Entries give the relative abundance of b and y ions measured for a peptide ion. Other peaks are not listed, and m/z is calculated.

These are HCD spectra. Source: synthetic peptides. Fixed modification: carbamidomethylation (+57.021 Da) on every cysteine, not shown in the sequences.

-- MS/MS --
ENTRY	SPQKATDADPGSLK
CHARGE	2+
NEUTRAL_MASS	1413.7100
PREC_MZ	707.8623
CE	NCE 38
n, Peak m/z, intensity, annotation
1, 147.113, 8, y1
2, 185.092, 8, b2
3, 260.197, 7, y2
4, 313.151, 4, b3
5, 347.229, 6, y3
6, 404.250, 5, y4
7, 441.246, 4, b4
8, 501.303, 100, y5
9, 512.283, 10, b5
10, 551.791, 1, y11 2+
11, 578.267, 1, b12 2+
12, 613.330, 2, b6
13, 616.330, 3, y6
14, 664.346, 1, y13 2+
15, 687.367, 5, y7
16, 728.357, 2, b7
17, 799.394, 2, b8
18, 802.394, 3, y8
19, 903.442, 7, y9
20, 914.421, 9, b9
21, 974.479, 12, y10
22, 1068.496, 1, b11
23, 1102.574, 5, y11
24, 1155.528, 2, b12
25, 1230.632, 1, y12

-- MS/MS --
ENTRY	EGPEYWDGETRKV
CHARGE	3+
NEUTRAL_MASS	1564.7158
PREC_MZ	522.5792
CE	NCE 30
n, Peak m/z, intensity, annotation
1, 118.086, 4, y1
2, 187.071, 6, b2
3, 246.181, 4, y2
4, 252.169, 5, y4 2+
5, 284.124, 4, b3
6, 316.690, 2, y5 2+
7, 345.201, 43, y6 2+
8, 402.282, 4, y3
9, 402.714, 36, y7 2+
10, 413.167, 2, b4
11, 495.754, 100, y8 2+
12, 503.330, 18, y4
13, 576.230, 2, b5
14, 577.285, 87, y9 2+
15, 641.807, 29, y10 2+
16, 689.394, 34, y6
17, 690.333, 20, y11 2+
18, 718.844, 9, y12 2+
19, 804.421, 50, y7
20, 990.500, 10, y8
21, 1153.564, 3, y9

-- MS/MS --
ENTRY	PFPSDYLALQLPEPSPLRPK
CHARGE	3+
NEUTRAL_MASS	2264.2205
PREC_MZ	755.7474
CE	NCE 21
n, Peak m/z, intensity, annotation
1, 244.166, 1, y2
2, 245.128, 45, b2
3, 397.748, 4, y7 2+
4, 510.795, 14, y9 2+
5, 567.338, 1, y10 2+
6, 794.488, 6, y7
7, 820.388, 2, b7
8, 861.501, 3, y15 2+
9, 891.425, 10, b8
10, 962.531, 3, y17 2+
11, 1004.509, 4, b9
12, 1011.057, 100, y18 2+
13, 1011.538, 100, b18 2+
14, 1020.584, 15, y9
15, 1084.591, 4, y19 2+
16, 1132.567, 4, b10
17, 1245.651, 3, b11

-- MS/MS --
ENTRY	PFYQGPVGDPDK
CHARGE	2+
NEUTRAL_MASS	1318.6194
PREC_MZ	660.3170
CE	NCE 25
n, Peak m/z, intensity, annotation
1, 147.113, 10, y1
2, 245.128, 82, b2
3, 262.140, 5, y2
4, 359.193, 100, y3
5, 408.192, 34, b3
6, 456.725, 2, y9 2+
7, 474.219, 4, y4
8, 531.241, 22, y5
9, 536.250, 38, b4
10, 538.256, 9, y10 2+
11, 593.272, 12, b5
12, 611.791, 9, y11 2+
13, 630.309, 2, y6
14, 690.325, 1, b6
15, 727.362, 29, y7
16, 784.384, 88, y8
17, 789.393, 11, b7
18, 846.414, 2, b8
19, 912.442, 30, y9
20, 961.441, 60, b9
21, 1058.494, 1, b10
22, 1075.505, 94, y10
23, 1173.521, 6, b11
24, 1222.574, 23, y11

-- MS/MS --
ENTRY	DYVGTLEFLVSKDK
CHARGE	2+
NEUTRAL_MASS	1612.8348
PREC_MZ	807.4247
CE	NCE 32
n, Peak m/z, intensity, annotation
1, 147.113, 5, y1
2, 262.140, 11, y2
3, 279.098, 100, b2
4, 378.166, 15, b3
5, 390.235, 5, y3
6, 435.187, 7, b4
7, 477.267, 40, y4
8, 483.269, 1, y8 2+
9, 536.235, 6, b5
10, 539.811, 3, y9 2+
11, 576.335, 23, y5
12, 590.335, 5, y10 2+
13, 618.845, 22, y11 2+
14, 649.319, 3, b6
15, 668.380, 34, y12 2+
16, 689.419, 17, y6
17, 749.911, 5, y13 2+
18, 778.362, 2, b7
19, 836.488, 32, y7
20, 925.430, 3, b8
21, 965.530, 41, y8
22, 1038.514, 1, b9
23, 1078.614, 30, y9
24, 1179.662, 18, y10
25, 1236.683, 91, y11
26, 1335.752, 19, y12
27, 1467.737, 1, b13

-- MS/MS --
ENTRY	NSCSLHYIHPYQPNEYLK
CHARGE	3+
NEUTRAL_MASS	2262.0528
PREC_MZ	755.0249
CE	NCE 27
n, Peak m/z, intensity, annotation
1, 147.113, 19, y1
2, 202.082, 15, b2
3, 260.197, 10, y2
4, 362.113, 11, b3
5, 423.260, 9, y3
6, 449.145, 3, b4
7, 556.751, 36, b9 2+
8, 576.290, 100, y9 2+
9, 605.277, 3, b10 2+
10, 644.820, 18, y10 2+
11, 666.346, 2, y5
12, 686.809, 11, b11 2+
13, 699.288, 15, b6
14, 750.838, 33, b12 2+
15, 763.398, 45, y6
16, 782.893, 21, y12 2+
17, 851.423, 52, y13 2+
18, 856.386, 3, b14 2+
19, 862.351, 12, b7
20, 891.457, 17, y7
21, 907.965, 16, y14 2+
22, 920.907, 30, b15 2+
23, 951.481, 48, y15 2+
24, 975.435, 28, b8
25, 1002.439, 24, b16 2+
26, 1031.496, 53, y16 2+
27, 1054.520, 14, y8
28, 1058.981, 16, b17 2+
29, 1075.012, 8, y17 2+
30, 1112.494, 48, b9
31, 1151.573, 45, y9
32, 1288.632, 3, y10
33, 1500.669, 3, b12

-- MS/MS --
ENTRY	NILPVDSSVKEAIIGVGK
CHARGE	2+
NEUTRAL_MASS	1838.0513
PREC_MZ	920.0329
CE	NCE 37
n, Peak m/z, intensity, annotation
1, 147.113, 21, y1
2, 204.134, 34, y2
3, 228.134, 100, b2
4, 303.203, 3, y3
5, 341.218, 26, b3
6, 360.224, 24, y4
7, 473.308, 20, y5
8, 651.867, 4, y13 2+
9, 657.429, 4, y7
10, 701.401, 4, y14 2+
11, 749.927, 17, y15 2+
12, 786.472, 11, y8
13, 914.567, 15, y9
14, 1100.667, 4, y11
15, 1498.848, 21, y15

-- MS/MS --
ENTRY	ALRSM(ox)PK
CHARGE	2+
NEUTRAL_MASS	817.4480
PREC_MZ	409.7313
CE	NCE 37
n, Peak m/z, intensity, annotation
1, 147.113, 73, y1
2, 185.128, 17, b2
3, 214.634, 2, b4 2+
4, 244.166, 100, y2
5, 288.152, 3, b5 2+
6, 341.230, 47, b3
7, 428.262, 82, b4
8, 478.233, 8, y4
9, 575.297, 63, b5

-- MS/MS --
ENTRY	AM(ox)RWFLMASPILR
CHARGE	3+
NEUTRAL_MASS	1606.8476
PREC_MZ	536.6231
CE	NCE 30
n, Peak m/z, intensity, annotation
1, 175.119, 24, y1
2, 249.674, 44, y4 2+
3, 281.134, 3, b4 2+
4, 288.203, 9, y2
5, 293.190, 11, y5 2+
6, 354.668, 9, b5 2+
7, 375.181, 4, b3
8, 401.287, 10, y3
9, 411.210, 12, b6 2+
10, 476.730, 8, b7 2+
11, 498.340, 93, y4
12, 561.260, 9, b4
13, 585.372, 63, y5
14, 656.409, 100, y6
15, 708.329, 45, b5
16, 787.449, 62, y7
17, 821.413, 60, b6
18, 900.534, 6, y8
19, 952.453, 14, b7
20, 1023.490, 6, b8

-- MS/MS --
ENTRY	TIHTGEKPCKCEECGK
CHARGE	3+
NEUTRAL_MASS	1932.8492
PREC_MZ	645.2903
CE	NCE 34
n, Peak m/z, intensity, annotation
1, 147.113, 20, y1
2, 204.134, 44, y2
3, 352.198, 68, b3
4, 364.165, 31, y3
5, 584.233, 39, y9 2+
6, 648.281, 30, y10 2+
7, 741.313, 54, y12 2+
8, 782.281, 35, y6
9, 791.837, 100, y13 2+
10, 860.366, 61, y14 2+
11, 1167.459, 74, y9

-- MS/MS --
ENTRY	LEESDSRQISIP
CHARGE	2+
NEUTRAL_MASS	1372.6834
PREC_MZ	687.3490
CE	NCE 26
n, Peak m/z, intensity, annotation
1, 116.071, 78, y1
2, 229.155, 12, y2
3, 243.134, 33, b2
4, 372.177, 8, b3
5, 473.217, 12, b8 2+
6, 529.759, 10, b9 2+
7, 573.275, 37, b10 2+
8, 629.817, 10, b11 2+
9, 1058.511, 25, b9
10, 1131.564, 17, y10
11, 1145.543, 62, b10
12, 1258.627, 100, b11

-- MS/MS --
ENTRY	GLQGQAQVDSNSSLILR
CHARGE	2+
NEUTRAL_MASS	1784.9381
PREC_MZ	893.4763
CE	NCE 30
n, Peak m/z, intensity, annotation
1, 171.113, 16, b2
2, 175.119, 18, y1
3, 288.203, 22, y2
4, 299.171, 21, b3
5, 356.193, 13, b4
6, 401.287, 14, y3
7, 484.251, 8, b5
8, 514.371, 2, y4
9, 555.289, 11, b6
10, 601.403, 9, y5
11, 683.347, 2, b7
12, 688.435, 10, y6
13, 782.416, 2, b8
14, 802.478, 11, y7
15, 808.424, 2, y15 2+
16, 889.510, 52, y8
17, 1004.537, 100, y9
18, 1103.605, 68, y10
19, 1231.664, 59, y11
20, 1302.701, 70, y12
21, 1430.760, 11, y13
22, 1487.781, 29, y14